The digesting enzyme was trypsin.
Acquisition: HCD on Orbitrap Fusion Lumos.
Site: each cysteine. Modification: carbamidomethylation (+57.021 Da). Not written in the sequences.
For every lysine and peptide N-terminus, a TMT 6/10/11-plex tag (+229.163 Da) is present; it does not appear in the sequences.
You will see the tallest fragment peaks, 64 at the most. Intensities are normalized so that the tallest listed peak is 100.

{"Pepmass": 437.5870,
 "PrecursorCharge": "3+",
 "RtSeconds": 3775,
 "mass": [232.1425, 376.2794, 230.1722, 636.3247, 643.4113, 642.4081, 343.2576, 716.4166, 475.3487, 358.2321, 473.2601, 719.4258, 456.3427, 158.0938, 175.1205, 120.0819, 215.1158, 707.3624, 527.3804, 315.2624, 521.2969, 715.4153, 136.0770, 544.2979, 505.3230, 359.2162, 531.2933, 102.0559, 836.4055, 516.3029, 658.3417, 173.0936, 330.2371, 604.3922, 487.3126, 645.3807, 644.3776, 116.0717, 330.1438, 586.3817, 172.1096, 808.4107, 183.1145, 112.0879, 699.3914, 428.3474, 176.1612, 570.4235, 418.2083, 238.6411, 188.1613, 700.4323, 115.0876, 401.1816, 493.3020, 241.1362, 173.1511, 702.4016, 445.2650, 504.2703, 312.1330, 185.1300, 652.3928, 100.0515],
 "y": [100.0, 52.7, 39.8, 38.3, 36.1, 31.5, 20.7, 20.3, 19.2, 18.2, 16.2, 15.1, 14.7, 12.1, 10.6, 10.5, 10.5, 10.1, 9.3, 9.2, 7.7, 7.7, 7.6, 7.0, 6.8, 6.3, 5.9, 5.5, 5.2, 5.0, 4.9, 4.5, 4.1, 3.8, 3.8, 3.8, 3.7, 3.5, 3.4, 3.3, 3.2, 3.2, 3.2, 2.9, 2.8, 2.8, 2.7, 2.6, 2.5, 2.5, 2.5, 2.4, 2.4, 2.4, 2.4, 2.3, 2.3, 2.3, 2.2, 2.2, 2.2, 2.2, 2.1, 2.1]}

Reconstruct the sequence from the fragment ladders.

Precursor neutral mass is 1309.739 Da (m/z 437.5870, charge state 3+).

We read the y series from the C-terminus, starting from water plus a proton (19.018):
y1 376.2794: +357.2616 = K(+229.16)
y2 475.3487: +99.0693 = V
y3 604.3922: +129.0435 = E
From the final y ion to the whole peptide (MH+): 706.35 = a gap, not read here

Starting from a proton (1.007), the b series reads from the N-terminus:
b1 358.2321: +357.2248 = Q with the terminal +229.16
b2 521.2969: +163.0648 = Y
b3 636.3247: +115.0278 = D
b4 707.3624: +71.0377 = A
b5 836.4055: +129.0431 = E
From the last b ion up to MH+ less water: 456.33 = possibly K(+229.16) + V

matched_peptide = QYDAEVK; calculated_mass = 1309.728 Da.

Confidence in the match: 99%
What each peak is:
102.0559	E immonium
136.0770	Y immonium
230.1722	intact tag
330.2371	a1
358.2321	b1
376.2794	y1
475.3487	y2
493.3020	a2
504.2703	b2-NH3
521.2969	b2
586.3817	y3-H2O
604.3922	y3
636.3247	b3
707.3624	b4
808.4107	a5
836.4055	b5